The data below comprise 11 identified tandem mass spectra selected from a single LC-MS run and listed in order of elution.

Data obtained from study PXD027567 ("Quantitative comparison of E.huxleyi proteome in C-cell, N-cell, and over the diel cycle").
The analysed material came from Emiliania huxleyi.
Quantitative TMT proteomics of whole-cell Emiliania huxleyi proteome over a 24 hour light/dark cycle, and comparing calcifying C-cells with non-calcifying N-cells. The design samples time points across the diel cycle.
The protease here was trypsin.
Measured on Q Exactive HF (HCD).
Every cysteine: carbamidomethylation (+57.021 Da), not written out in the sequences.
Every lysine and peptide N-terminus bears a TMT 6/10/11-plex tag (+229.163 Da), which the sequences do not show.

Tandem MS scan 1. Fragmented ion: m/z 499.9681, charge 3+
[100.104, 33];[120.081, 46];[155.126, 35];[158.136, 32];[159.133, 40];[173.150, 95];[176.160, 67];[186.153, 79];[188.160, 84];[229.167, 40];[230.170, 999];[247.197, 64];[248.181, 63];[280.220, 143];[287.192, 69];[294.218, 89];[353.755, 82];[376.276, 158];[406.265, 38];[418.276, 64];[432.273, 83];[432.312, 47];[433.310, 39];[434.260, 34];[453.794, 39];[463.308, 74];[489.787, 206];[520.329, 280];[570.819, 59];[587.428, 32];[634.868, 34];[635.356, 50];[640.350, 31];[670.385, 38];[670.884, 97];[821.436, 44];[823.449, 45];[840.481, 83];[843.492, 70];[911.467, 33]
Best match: KFEDGSK (near certain, 99%)
Explained intensity: 55%
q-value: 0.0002
Measured neutral mass: 1496.882 Da
Explained peaks:
[100.104, 33] [unassigned];[120.081, 46] [imm F];[155.126, 35] [unassigned];[158.136, 32] [unassigned];[159.133, 40] [unassigned];[173.150, 95] [unassigned];[176.160, 67] [unassigned];[186.153, 79] [unassigned];[188.160, 84] [unassigned];[229.167, 40] [unassigned];[230.170, 999] [whole tag];[247.197, 64] [unassigned];[248.181, 63] [unassigned];[280.220, 143] [unassigned];[287.192, 69] [unassigned];[294.218, 89] [b1 2+];[353.755, 82] [unassigned];[376.276, 158] [y1];[406.265, 38] [unassigned];[418.276, 64] [unassigned];[432.273, 83] [b3 2+];[432.312, 47] [unassigned];[433.310, 39] [unassigned];[434.260, 34] [unassigned];[453.794, 39] [unassigned];[463.308, 74] [y2];[489.787, 206] [b4 2+];[520.329, 280] [y3];[570.819, 59] [unassigned];[587.428, 32] [b1];[634.868, 34] [unassigned];[635.356, 50] [y4];[640.350, 31] [unassigned];[670.385, 38] [unassigned];[670.884, 97] [unassigned];[821.436, 44] [unassigned];[823.449, 45] [unassigned];[840.481, 83] [unassigned];[843.492, 70] [unassigned];[911.467, 33] [y6]

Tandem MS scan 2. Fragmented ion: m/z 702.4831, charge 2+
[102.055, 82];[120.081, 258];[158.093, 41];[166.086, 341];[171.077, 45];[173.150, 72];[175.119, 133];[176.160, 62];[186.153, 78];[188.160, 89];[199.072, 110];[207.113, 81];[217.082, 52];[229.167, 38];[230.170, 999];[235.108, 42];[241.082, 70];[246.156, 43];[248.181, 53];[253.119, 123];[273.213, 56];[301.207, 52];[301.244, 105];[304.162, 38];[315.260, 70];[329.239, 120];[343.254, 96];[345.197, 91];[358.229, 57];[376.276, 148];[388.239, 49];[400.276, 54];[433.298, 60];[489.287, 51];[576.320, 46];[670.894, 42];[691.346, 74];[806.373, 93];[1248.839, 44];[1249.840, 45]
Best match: VASAIKK (very likely, 85%)
Explained intensity: 34%
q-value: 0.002
Measured neutral mass: 1402.952 Da
Explained peaks:
[102.055, 82] [unassigned];[120.081, 258] [unassigned];[158.093, 41] [unassigned];[166.086, 341] [unassigned];[171.077, 45] [unassigned];[173.150, 72] [unassigned];[175.119, 133] [unassigned];[176.160, 62] [unassigned];[186.153, 78] [unassigned];[188.160, 89] [unassigned];[199.072, 110] [unassigned];[207.113, 81] [unassigned];[217.082, 52] [unassigned];[229.167, 38] [unassigned];[230.170, 999] [whole tag];[235.108, 42] [unassigned];[241.082, 70] [unassigned];[246.156, 43] [unassigned];[248.181, 53] [unassigned];[253.119, 123] [unassigned];[273.213, 56] [unassigned];[301.207, 52] [unassigned];[301.244, 105] [a1];[304.162, 38] [unassigned];[315.260, 70] [unassigned];[329.239, 120] [b1];[343.254, 96] [unassigned];[345.197, 91] [unassigned];[358.229, 57] [unassigned];[376.276, 148] [y1];[388.239, 49] [unassigned];[400.276, 54] [b2];[433.298, 60] [unassigned];[489.287, 51] [unassigned];[576.320, 46] [unassigned];[670.894, 42] [unassigned];[691.346, 74] [unassigned];[806.373, 93] [unassigned];[1248.839, 44] [unassigned];[1249.840, 45] [unassigned]

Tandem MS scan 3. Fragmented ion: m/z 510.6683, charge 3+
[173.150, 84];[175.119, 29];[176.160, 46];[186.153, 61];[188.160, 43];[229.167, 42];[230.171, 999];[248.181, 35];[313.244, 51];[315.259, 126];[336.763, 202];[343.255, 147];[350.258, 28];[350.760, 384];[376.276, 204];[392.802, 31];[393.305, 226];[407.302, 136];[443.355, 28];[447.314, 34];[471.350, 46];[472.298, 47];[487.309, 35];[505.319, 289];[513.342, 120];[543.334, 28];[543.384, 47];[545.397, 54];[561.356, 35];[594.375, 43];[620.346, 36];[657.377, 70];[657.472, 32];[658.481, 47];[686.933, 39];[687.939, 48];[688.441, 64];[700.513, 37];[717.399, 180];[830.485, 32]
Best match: IKIPDEK (near certain, 99%)
Explained intensity: 67%
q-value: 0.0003
Measured neutral mass: 1528.983 Da
Explained peaks:
[173.150, 84] [unassigned];[175.119, 29] [unassigned];[176.160, 46] [unassigned];[186.153, 61] [unassigned];[188.160, 43] [unassigned];[229.167, 42] [unassigned];[230.171, 999] [whole tag];[248.181, 35] [unassigned];[313.244, 51] [unassigned];[315.259, 126] [a1];[336.763, 202] [unassigned];[343.255, 147] [b1];[350.258, 28] [unassigned];[350.760, 384] [b2 2+];[376.276, 204] [y1];[392.802, 31] [unassigned];[393.305, 226] [unassigned];[407.302, 136] [b3 2+];[443.355, 28] [int KI-CO];[447.314, 34] [b4-NH3 2+];[471.350, 46] [int KI];[472.298, 47] [unassigned];[487.309, 35] [y2-H2O];[505.319, 289] [y2];[513.342, 120] [b5 2+];[543.334, 28] [unassigned];[543.384, 47] [unassigned];[545.397, 54] [unassigned];[561.356, 35] [unassigned];[594.375, 43] [y6 2+];[620.346, 36] [y3];[657.377, 70] [unassigned];[657.472, 32] [unassigned];[658.481, 47] [unassigned];[686.933, 39] [unassigned];[687.939, 48] [unassigned];[688.441, 64] [unassigned];[700.513, 37] [b2];[717.399, 180] [y4];[830.485, 32] [y5]

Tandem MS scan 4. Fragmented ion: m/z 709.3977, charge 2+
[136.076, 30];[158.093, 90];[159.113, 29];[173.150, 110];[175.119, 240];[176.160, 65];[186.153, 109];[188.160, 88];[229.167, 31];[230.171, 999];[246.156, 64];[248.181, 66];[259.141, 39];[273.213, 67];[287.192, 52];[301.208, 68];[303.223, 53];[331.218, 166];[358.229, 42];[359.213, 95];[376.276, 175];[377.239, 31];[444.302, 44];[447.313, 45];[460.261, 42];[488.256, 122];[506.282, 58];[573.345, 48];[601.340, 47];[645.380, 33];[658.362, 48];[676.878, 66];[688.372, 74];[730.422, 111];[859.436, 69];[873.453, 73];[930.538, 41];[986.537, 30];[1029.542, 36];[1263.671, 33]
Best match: EEIGSQLASVR (near certain, 99%)
Explained intensity: 55%
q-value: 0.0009
Measured neutral mass: 1416.781 Da
Explained peaks:
[136.076, 30] [unassigned];[158.093, 90] [y1-NH3];[159.113, 29] [unassigned];[173.150, 110] [unassigned];[175.119, 240] [y1];[176.160, 65] [unassigned];[186.153, 109] [unassigned];[188.160, 88] [unassigned];[229.167, 31] [unassigned];[230.171, 999] [whole tag];[246.156, 64] [unassigned];[248.181, 66] [unassigned];[259.141, 39] [unassigned];[273.213, 67] [unassigned];[287.192, 52] [unassigned];[301.208, 68] [unassigned];[303.223, 53] [unassigned];[331.218, 166] [a1];[358.229, 42] [unassigned];[359.213, 95] [b1];[376.276, 175] [unassigned];[377.239, 31] [unassigned];[444.302, 44] [unassigned];[447.313, 45] [unassigned];[460.261, 42] [a2];[488.256, 122] [b2];[506.282, 58] [unassigned];[573.345, 48] [a3];[601.340, 47] [b3];[645.380, 33] [unassigned];[658.362, 48] [b4];[676.878, 66] [unassigned];[688.372, 74] [unassigned];[730.422, 111] [unassigned];[859.436, 69] [unassigned];[873.453, 73] [b6];[930.538, 41] [y9];[986.537, 30] [b7];[1029.542, 36] [unassigned];[1263.671, 33] [unassigned]

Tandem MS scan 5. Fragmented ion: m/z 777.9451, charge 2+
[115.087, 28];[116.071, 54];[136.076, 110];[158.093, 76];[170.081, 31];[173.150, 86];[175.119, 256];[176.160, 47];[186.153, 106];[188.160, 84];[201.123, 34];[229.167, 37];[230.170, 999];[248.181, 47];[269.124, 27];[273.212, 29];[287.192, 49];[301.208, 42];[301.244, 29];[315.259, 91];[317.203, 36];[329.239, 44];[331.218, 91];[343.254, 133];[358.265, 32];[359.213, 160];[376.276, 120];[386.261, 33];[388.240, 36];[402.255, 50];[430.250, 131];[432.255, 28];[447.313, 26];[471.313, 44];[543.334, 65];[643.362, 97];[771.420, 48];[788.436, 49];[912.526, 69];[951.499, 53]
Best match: LQGDQPLLTGQR (very likely, 90%)
Explained intensity: 50%
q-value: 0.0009
Measured neutral mass: 1553.876 Da
Explained peaks:
[115.087, 28] [unassigned];[116.071, 54] [unassigned];[136.076, 110] [unassigned];[158.093, 76] [y1-NH3];[170.081, 31] [unassigned];[173.150, 86] [unassigned];[175.119, 256] [y1];[176.160, 47] [unassigned];[186.153, 106] [unassigned];[188.160, 84] [unassigned];[201.123, 34] [unassigned];[229.167, 37] [unassigned];[230.170, 999] [whole tag];[248.181, 47] [unassigned];[269.124, 27] [unassigned];[273.212, 29] [unassigned];[287.192, 49] [unassigned];[301.208, 42] [unassigned];[301.244, 29] [unassigned];[315.259, 91] [a1];[317.203, 36] [unassigned];[329.239, 44] [unassigned];[331.218, 91] [unassigned];[343.254, 133] [b1];[358.265, 32] [unassigned];[359.213, 160] [unassigned];[376.276, 120] [unassigned];[386.261, 33] [unassigned];[388.240, 36] [unassigned];[402.255, 50] [unassigned];[430.250, 131] [unassigned];[432.255, 28] [unassigned];[447.313, 26] [unassigned];[471.313, 44] [b2];[543.334, 65] [unassigned];[643.362, 97] [b4];[771.420, 48] [b5];[788.436, 49] [unassigned];[912.526, 69] [y8];[951.499, 53] [unassigned]

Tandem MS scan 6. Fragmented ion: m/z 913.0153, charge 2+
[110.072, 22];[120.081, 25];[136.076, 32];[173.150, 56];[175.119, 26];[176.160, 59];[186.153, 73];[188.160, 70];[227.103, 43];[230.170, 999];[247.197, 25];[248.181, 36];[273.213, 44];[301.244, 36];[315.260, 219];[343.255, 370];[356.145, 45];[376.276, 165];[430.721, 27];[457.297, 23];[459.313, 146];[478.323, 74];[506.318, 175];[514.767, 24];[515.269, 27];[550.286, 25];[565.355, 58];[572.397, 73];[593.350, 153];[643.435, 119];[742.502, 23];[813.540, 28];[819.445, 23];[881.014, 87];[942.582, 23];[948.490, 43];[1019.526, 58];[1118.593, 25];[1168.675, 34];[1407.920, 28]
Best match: LYSPEEAVALM[Oxidation]K (near certain, 99%)
Explained intensity: 82%
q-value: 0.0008
Measured neutral mass: 1824.016 Da
Explained peaks:
[110.072, 22] [unassigned];[120.081, 25] [unassigned];[136.076, 32] [imm Y];[173.150, 56] [unassigned];[175.119, 26] [unassigned];[176.160, 59] [unassigned];[186.153, 73] [unassigned];[188.160, 70] [unassigned];[227.103, 43] [unassigned];[230.170, 999] [whole tag];[247.197, 25] [unassigned];[248.181, 36] [unassigned];[273.213, 44] [unassigned];[301.244, 36] [unassigned];[315.260, 219] [a1];[343.255, 370] [b1];[356.145, 45] [int PEE];[376.276, 165] [y1];[430.721, 27] [unassigned];[457.297, 23] [unassigned];[459.313, 146] [y2-CH4SO];[478.323, 74] [a2];[506.318, 175] [b2];[514.767, 24] [unassigned];[515.269, 27] [unassigned];[550.286, 25] [unassigned];[565.355, 58] [a3];[572.397, 73] [y3-CH4SO];[593.350, 153] [b3];[643.435, 119] [y4-CH4SO];[742.502, 23] [y5-CH4SO];[813.540, 28] [y6-CH4SO];[819.445, 23] [b5];[881.014, 87] [precursor-CH4SO 2+];[942.582, 23] [y7-CH4SO];[948.490, 43] [b6];[1019.526, 58] [b7];[1118.593, 25] [b8];[1168.675, 34] [y9-CH4SO];[1407.920, 28] [unassigned]

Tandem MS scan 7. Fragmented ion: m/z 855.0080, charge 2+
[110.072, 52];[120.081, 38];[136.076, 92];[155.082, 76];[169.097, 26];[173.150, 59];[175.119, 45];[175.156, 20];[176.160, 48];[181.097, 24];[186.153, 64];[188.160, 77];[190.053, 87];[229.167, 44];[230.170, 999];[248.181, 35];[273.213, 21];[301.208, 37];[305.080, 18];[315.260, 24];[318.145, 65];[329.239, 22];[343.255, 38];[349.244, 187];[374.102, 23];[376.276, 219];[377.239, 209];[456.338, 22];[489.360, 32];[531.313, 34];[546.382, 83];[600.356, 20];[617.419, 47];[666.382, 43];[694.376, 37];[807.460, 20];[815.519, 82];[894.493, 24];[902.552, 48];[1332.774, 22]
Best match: FPGYLSPTAGLK (near certain, 99%)
Explained intensity: 72%
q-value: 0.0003
Measured neutral mass: 1708.001 Da
Explained peaks:
[110.072, 52] [unassigned];[120.081, 38] [imm F];[136.076, 92] [imm Y];[155.082, 76] [unassigned];[169.097, 26] [unassigned];[173.150, 59] [unassigned];[175.119, 45] [unassigned];[175.156, 20] [unassigned];[176.160, 48] [unassigned];[181.097, 24] [unassigned];[186.153, 64] [unassigned];[188.160, 77] [unassigned];[190.053, 87] [unassigned];[229.167, 44] [unassigned];[230.170, 999] [whole tag];[248.181, 35] [unassigned];[273.213, 21] [unassigned];[301.208, 37] [unassigned];[305.080, 18] [unassigned];[315.260, 24] [unassigned];[318.145, 65] [int PGY];[329.239, 22] [unassigned];[343.255, 38] [unassigned];[349.244, 187] [a1];[374.102, 23] [unassigned];[376.276, 219] [y1];[377.239, 209] [b1];[456.338, 22] [unassigned];[489.360, 32] [y2];[531.313, 34] [b3];[546.382, 83] [y3];[600.356, 20] [unassigned];[617.419, 47] [y4];[666.382, 43] [a4];[694.376, 37] [b4];[807.460, 20] [b5];[815.519, 82] [y6];[894.493, 24] [b6];[902.552, 48] [y7];[1332.774, 22] [y11]

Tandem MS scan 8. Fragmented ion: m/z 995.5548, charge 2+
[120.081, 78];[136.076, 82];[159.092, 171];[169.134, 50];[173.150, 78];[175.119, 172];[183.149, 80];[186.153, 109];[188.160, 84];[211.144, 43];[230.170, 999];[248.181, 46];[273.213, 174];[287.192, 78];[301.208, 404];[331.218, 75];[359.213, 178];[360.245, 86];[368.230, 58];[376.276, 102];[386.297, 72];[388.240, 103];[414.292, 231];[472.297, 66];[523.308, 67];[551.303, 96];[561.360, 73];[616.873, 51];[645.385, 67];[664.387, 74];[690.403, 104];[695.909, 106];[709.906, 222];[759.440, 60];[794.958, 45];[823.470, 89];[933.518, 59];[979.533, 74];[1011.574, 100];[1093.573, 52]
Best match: GTYITVDNWIVNPIR (near certain, 99%)
Explained intensity: 45%
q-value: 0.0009
Measured neutral mass: 1989.095 Da
Explained peaks:
[120.081, 78] [unassigned];[136.076, 82] [imm Y];[159.092, 171] [imm W];[169.134, 50] [unassigned];[173.150, 78] [unassigned];[175.119, 172] [y1];[183.149, 80] [unassigned];[186.153, 109] [unassigned];[188.160, 84] [unassigned];[211.144, 43] [unassigned];[230.170, 999] [whole tag];[248.181, 46] [unassigned];[273.213, 174] [unassigned];[287.192, 78] [b1];[301.208, 404] [unassigned];[331.218, 75] [unassigned];[359.213, 178] [unassigned];[360.245, 86] [a2];[368.230, 58] [y3-NH3];[376.276, 102] [unassigned];[386.297, 72] [unassigned];[388.240, 103] [b2];[414.292, 231] [unassigned];[472.297, 66] [unassigned];[523.308, 67] [a3];[551.303, 96] [b3];[561.360, 73] [unassigned];[616.873, 51] [unassigned];[645.385, 67] [unassigned];[664.387, 74] [b4];[690.403, 104] [unassigned];[695.909, 106] [unassigned];[709.906, 222] [unassigned];[759.440, 60] [unassigned];[794.958, 45] [unassigned];[823.470, 89] [unassigned];[933.518, 59] [unassigned];[979.533, 74] [b7];[1011.574, 100] [y8];[1093.573, 52] [b8]

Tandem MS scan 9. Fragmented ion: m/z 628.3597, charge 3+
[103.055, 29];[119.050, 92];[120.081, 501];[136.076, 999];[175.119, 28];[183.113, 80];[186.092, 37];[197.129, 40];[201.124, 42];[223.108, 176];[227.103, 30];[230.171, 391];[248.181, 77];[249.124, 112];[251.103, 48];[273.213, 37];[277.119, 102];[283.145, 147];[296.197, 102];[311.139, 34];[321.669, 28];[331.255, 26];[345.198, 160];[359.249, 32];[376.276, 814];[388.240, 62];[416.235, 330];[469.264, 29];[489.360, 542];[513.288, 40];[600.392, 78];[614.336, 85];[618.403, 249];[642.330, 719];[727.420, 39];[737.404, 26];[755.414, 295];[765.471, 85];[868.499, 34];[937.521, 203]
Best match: DAPELLSYFELK (near certain, 99%)
Explained intensity: 92%
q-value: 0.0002
Measured neutral mass: 1882.057 Da
Explained peaks:
[103.055, 29] [unassigned];[119.050, 92] [unassigned];[120.081, 501] [imm F];[136.076, 999] [imm Y];[175.119, 28] [unassigned];[183.113, 80] [int LS-H2O];[186.092, 37] [unassigned];[197.129, 40] [unassigned];[201.124, 42] [int LS];[223.108, 176] [int SY-CO];[227.103, 30] [int PE];[230.171, 391] [whole tag];[248.181, 77] [unassigned];[249.124, 112] [int FE-CO];[251.103, 48] [int SY];[273.213, 37] [unassigned];[277.119, 102] [int FE];[283.145, 147] [int YF-CO];[296.197, 102] [unassigned];[311.139, 34] [int YF];[321.669, 28] [unassigned];[331.255, 26] [unassigned];[345.198, 160] [b1];[359.249, 32] [y1-NH3];[376.276, 814] [y1];[388.240, 62] [a2];[416.235, 330] [b2];[469.264, 29] [unassigned];[489.360, 542] [y2];[513.288, 40] [b3];[600.392, 78] [y3-H2O];[614.336, 85] [a4];[618.403, 249] [y3];[642.330, 719] [b4];[727.420, 39] [a5];[737.404, 26] [b5-H2O];[755.414, 295] [b5];[765.471, 85] [y4];[868.499, 34] [b6];[937.521, 203] [b7-H2O]

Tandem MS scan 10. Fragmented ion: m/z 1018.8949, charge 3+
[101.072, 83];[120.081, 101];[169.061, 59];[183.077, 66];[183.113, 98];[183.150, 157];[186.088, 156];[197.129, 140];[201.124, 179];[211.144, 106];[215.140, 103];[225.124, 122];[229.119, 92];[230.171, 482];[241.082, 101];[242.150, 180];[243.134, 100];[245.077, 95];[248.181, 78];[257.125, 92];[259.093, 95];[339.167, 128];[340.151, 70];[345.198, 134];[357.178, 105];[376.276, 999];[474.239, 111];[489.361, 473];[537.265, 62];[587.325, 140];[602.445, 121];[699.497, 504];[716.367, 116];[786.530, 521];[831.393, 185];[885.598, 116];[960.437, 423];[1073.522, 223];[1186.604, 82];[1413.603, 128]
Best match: DELEDELIQLDLEEAGQVSPLLK (near certain, 99%)
Explained intensity: 87%
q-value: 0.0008
Measured neutral mass: 3053.663 Da
Explained peaks:
[101.072, 83] [imm Q];[120.081, 101] [unassigned];[169.061, 59] [unassigned];[183.077, 66] [unassigned];[183.113, 98] [unassigned];[183.150, 157] [int PL-CO];[186.088, 156] [int GQ];[197.129, 140] [unassigned];[201.124, 179] [int LD-CO];[211.144, 106] [int PL];[215.140, 103] [int EL-CO];[225.124, 122] [int EL-H2O];[229.119, 92] [int LD];[230.171, 482] [whole tag];[241.082, 101] [int EE-H2O];[242.150, 180] [int IQ];[243.134, 100] [int EL];[245.077, 95] [int ED];[248.181, 78] [unassigned];[257.125, 92] [int AGQ];[259.093, 95] [int EE];[339.167, 128] [unassigned];[340.151, 70] [unassigned];[345.198, 134] [b1];[357.178, 105] [int QLD];[376.276, 999] [y1];[474.239, 111] [b2];[489.361, 473] [y2];[537.265, 62] [unassigned];[587.325, 140] [b3];[602.445, 121] [y3];[699.497, 504] [y4];[716.367, 116] [b4];[786.530, 521] [y5];[831.393, 185] [b5];[885.598, 116] [y6];[960.437, 423] [b6];[1073.522, 223] [b7];[1186.604, 82] [b8];[1413.603, 128] [unassigned]

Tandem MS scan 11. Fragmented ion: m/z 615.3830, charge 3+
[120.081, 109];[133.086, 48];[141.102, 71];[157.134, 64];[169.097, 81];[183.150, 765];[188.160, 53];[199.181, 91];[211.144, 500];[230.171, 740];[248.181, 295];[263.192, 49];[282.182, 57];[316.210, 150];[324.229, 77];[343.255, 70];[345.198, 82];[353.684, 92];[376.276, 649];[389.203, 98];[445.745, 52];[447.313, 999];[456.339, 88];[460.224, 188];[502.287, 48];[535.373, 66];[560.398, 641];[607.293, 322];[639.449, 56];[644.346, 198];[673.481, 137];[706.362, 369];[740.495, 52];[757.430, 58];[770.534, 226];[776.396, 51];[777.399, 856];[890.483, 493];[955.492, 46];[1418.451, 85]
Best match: DDFVALLAPLLAK (near certain, 99%)
Explained intensity: 80%
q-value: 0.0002
Measured neutral mass: 1843.127 Da
Explained peaks:
[120.081, 109] [imm F];[133.086, 48] [unassigned];[141.102, 71] [int AP-CO];[157.134, 64] [unassigned];[169.097, 81] [int AP];[183.150, 765] [int PL-CO];[188.160, 53] [unassigned];[199.181, 91] [unassigned];[211.144, 500] [int PL];[230.171, 740] [whole tag];[248.181, 295] [unassigned];[263.192, 49] [unassigned];[282.182, 57] [int LAP];[316.210, 150] [unassigned];[324.229, 77] [int PLL];[343.255, 70] [unassigned];[345.198, 82] [b1];[353.684, 92] [unassigned];[376.276, 649] [y1];[389.203, 98] [unassigned];[445.745, 52] [unassigned];[447.313, 999] [y2];[456.339, 88] [unassigned];[460.224, 188] [b2];[502.287, 48] [unassigned];[535.373, 66] [unassigned];[560.398, 641] [y3];[607.293, 322] [b3];[639.449, 56] [unassigned];[644.346, 198] [unassigned];[673.481, 137] [y4];[706.362, 369] [b4];[740.495, 52] [unassigned];[757.430, 58] [unassigned];[770.534, 226] [y5];[776.396, 51] [unassigned];[777.399, 856] [b5];[890.483, 493] [b6];[955.492, 46] [unassigned];[1418.451, 85] [unassigned]